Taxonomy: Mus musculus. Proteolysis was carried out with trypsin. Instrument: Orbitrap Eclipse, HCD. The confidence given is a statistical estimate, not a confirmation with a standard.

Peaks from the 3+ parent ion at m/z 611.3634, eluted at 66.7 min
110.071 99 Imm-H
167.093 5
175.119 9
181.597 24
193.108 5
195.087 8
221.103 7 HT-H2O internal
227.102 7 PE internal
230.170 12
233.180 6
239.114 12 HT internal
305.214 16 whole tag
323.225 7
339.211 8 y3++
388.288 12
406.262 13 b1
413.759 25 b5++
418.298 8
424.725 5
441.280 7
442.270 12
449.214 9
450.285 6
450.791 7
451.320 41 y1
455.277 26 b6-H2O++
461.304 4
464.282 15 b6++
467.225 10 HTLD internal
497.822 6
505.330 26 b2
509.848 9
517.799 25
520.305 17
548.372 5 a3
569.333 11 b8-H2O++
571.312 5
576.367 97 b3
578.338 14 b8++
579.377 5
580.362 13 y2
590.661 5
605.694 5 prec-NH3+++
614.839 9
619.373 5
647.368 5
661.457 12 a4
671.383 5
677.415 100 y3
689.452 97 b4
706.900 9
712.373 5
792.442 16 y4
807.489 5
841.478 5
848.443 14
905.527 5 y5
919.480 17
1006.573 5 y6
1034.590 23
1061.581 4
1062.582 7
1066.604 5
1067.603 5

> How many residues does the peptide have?
11 residues in total.

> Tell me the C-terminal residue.
It is lysine (K).

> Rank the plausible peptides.
  [TMTpro]-TVAIHTLDPEK[TMTpro] | 0.99

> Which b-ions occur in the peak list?
b1, b2, b3, b4, b5, b6 and b8.